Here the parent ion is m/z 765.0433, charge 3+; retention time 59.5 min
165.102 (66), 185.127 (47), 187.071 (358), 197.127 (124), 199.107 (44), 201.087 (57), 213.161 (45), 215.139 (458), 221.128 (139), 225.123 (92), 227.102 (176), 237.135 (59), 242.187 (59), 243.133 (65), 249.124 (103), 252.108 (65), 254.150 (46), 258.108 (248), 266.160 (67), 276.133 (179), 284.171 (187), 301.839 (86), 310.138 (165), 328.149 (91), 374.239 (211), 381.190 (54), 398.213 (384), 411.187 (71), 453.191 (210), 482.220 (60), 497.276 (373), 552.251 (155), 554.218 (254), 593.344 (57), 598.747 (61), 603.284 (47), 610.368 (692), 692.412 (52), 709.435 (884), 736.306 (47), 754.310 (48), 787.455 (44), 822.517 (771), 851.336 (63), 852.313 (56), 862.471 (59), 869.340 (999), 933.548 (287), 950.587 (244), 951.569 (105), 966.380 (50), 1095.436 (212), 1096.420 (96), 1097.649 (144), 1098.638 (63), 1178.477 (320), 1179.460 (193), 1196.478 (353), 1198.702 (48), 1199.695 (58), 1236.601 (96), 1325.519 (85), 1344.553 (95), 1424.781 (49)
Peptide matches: {"WEHVDSDPETFQLVLVNHK": 0.99}
PTMs: none | Molecular formula: C104H153N27O32 | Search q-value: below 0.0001 | Species: Sordaria macrospora | Precursor neutral mass: 2292.108 Da
Fragment matches:
mz,ion
213.161,int(LV)
221.128,int(TF-28)
227.102,b3^2+
237.135,int(HV)
249.124,int(TF)
252.108,int(NH)
266.160,y2-18
276.133,int(FQ)
284.171,y2
310.138,int(PET-18)
328.149,int(PET)
381.190,y3-17
398.213,y3
453.191,b3
497.276,y4
552.251,b4
593.344,y5-17
598.747,b10^2+
610.368,y5
692.412,y6-17
709.435,y6
736.306,b12^2+
754.310,b6
822.517,y7
851.336,b7-18
869.340,b7
933.548,y8-17
950.587,y8
966.380,b8
1095.436,b9
1097.649,y9
1178.477,b10-18
1196.478,b10
1198.702,y10
1325.519,b11-18
1424.781,y12

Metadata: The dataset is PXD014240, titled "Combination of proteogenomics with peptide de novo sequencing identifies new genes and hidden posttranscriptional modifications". The sample originates from Sordaria macrospora. The sample: strain: R19027 (wild type); genotype: wild type; genome: PRJNA391581; material: mycelium; time: 7 days; medium: BMM liquid medium; method: trypsin digestion, pH 8. Digestion was done with trypsin.